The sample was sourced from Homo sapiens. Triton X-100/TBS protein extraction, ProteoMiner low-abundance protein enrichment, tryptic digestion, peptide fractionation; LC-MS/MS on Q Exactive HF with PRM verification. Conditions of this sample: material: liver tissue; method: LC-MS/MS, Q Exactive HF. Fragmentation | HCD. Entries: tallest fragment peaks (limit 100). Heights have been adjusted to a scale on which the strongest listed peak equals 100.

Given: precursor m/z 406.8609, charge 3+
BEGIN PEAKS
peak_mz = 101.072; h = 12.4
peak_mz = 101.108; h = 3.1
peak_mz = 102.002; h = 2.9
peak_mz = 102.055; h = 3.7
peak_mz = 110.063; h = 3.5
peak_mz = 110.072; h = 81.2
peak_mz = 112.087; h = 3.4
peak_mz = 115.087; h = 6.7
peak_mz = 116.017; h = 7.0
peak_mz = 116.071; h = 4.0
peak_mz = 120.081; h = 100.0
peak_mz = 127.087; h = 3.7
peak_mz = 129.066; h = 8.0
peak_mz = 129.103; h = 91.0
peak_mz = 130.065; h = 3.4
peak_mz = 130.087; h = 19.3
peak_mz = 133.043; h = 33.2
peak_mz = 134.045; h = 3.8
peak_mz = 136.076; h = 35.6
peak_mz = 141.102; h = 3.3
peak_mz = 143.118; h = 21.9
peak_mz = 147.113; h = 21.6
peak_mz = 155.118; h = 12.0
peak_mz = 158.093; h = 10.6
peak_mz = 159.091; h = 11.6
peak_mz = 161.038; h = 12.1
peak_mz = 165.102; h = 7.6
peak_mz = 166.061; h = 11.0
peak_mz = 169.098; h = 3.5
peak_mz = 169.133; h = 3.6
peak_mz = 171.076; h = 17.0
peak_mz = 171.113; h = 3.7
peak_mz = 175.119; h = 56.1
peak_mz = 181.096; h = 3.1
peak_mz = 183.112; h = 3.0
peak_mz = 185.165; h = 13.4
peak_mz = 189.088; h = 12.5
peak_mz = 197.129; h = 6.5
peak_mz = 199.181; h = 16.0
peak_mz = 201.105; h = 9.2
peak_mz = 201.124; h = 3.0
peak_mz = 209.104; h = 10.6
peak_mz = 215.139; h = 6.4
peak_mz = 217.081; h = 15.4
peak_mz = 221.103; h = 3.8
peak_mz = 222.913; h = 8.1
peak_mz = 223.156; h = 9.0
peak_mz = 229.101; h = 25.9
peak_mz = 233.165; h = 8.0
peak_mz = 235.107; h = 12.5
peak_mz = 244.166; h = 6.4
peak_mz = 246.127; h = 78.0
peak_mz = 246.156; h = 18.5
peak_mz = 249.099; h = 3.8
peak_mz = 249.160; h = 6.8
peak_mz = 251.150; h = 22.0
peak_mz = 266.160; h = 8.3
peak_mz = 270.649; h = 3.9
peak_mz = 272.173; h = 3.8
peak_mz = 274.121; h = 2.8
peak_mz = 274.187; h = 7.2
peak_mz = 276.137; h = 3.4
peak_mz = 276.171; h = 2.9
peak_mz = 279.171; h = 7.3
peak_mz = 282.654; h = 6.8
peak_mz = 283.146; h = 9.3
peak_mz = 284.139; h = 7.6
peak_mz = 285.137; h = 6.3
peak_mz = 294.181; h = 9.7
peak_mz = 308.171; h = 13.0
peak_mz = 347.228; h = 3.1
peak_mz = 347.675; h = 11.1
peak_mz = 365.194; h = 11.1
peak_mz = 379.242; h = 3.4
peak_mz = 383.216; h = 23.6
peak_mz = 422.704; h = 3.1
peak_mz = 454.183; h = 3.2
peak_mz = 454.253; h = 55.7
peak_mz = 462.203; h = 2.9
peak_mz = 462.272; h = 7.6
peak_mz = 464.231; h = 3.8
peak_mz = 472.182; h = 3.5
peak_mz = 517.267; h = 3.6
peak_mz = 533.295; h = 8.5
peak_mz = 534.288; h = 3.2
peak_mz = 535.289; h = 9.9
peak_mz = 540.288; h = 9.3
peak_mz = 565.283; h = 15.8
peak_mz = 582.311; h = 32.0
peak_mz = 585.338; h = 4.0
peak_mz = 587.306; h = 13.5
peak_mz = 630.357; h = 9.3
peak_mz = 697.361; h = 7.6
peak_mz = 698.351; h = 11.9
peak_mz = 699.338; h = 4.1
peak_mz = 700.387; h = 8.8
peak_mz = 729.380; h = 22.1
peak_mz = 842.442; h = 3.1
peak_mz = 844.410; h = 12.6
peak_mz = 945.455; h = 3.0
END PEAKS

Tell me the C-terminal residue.
Arginine [R].

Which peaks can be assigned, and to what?
175.119 [y1] | 246.156 [y2] | 383.216 [y3] | 454.253 [y4] | 582.311 [y5] | 729.380 [y6] | 365.194 [y6^2] | 844.410 [y7] | 422.704 [y7^2] | 945.455 [y8] | 274.121 [b2] | 158.093 [y1-NH3] | 565.283 [y5-NH3] | 283.146 [y5-NH3^2] | 472.182 [b4-H2O] | 133.043 [a1] | 246.127 [a2] | 189.088 [int. TD-CO] | 197.129 [int. LT-H2O] | 209.104 [int. AH] | 215.139 [int. LT] | 217.081 [int. TD] | 276.137 [int. FQ] | 101.072 [Q immonium] | 110.072 [H immonium] | 112.087 [R-NH3 immonium] | 120.081 [F immonium] | 134.045 [a1 isotope]

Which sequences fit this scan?
C[+57.0215]LTDFQAHAR [99%]

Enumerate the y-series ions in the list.
y1, y2, y3, y4, y5, y6, y7 and y8.

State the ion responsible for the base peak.
m/z: 120.081 | Ion: F immonium | Description: the immonium ion of phenylalanine